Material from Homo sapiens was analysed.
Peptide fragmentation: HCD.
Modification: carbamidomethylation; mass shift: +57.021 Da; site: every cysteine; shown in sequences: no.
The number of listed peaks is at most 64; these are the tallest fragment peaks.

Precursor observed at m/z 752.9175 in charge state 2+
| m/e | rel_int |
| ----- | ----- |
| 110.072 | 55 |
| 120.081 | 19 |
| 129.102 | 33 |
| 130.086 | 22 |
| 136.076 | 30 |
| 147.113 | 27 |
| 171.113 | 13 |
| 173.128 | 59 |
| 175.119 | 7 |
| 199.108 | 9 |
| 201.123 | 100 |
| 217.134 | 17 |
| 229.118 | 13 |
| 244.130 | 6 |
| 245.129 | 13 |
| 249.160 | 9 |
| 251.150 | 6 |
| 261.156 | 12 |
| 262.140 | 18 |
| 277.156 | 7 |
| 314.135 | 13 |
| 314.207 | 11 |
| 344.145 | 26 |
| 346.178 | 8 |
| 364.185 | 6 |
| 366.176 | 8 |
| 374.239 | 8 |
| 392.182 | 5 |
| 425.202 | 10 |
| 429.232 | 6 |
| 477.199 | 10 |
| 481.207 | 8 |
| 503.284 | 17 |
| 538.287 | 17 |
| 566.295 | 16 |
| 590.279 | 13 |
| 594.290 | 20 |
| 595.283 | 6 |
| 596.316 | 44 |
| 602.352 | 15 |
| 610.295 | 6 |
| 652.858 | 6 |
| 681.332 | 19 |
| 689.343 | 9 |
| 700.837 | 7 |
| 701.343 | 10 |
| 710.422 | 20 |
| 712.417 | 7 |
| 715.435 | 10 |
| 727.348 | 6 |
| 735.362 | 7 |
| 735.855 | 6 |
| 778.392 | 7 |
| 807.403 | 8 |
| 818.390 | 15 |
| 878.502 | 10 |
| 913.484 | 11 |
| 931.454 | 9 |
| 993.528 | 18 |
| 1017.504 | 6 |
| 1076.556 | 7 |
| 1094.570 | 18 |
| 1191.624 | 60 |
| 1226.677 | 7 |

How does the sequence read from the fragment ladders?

At charge 2+, a precursor m/z of 752.9175 gives a neutral mass of 1503.820 Da.

y series, reading in from the C-terminus, initial value water plus a proton (19.018):
y1 147.113: +128.095 = K
y2 261.156: +114.043 = N
y3 374.239: +113.083 = L/I
y4 503.284: +129.045 = E
y5 602.352: +99.068 = V
y6 715.435: +113.083 = L/I
y7 878.502: +163.067 = Y
y8 993.528: +115.026 = D
y9 1094.570: +101.042 = T
y10 1191.624: +97.054 = P
From the end of the y ladder to the whole peptide (MH+): 313.20 = unidentified residues

b ladder from the N-terminus, baseline proton = 1.007:
b2 201.123: +200.116 = possibly L/I + S, or T + V
b3 314.207: +113.084 = L/I

So far the sequence reads [200.116]LPTDYLVELNK, with masses in place of the unread parts. L = Leu or Ile.

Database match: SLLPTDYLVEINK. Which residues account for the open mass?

The gap of 200.116 is SL, calculated 200.116.
Total: 1503.818 Da calculated, 1503.820 Da from the precursor.

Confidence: 99%
Fragment matches: 129.102 [y1-H2O+] | 130.086 [y1-NH3+] | 136.076 [imm Y] | 147.113 [y1+] | 171.113 [internal PT-CO] | 173.128 [a2+] | 199.108 [internal PT] | 201.123 [b2+] | 229.118 [internal VE] | 244.130 [y2-NH3+] | 249.160 [internal YL-CO] | 261.156 [y2+] | 277.156 [internal YL] | 314.135 [internal PTD] | 314.207 [b3+] | 374.239 [y3+] | 392.182 [internal DYL] | 477.199 [internal PTDY] | 503.284 [y4+] | 590.279 [internal PTDYL] | 596.316 [y10++] | 602.352 [y5+] | 652.858 [y11++] | 715.435 [y6+] | 878.502 [y7+] | 993.528 [y8+] | 1076.556 [y9-H2O+] | 1094.570 [y9+] | 1191.624 [y10+] | 1226.677 [b11-H2O+]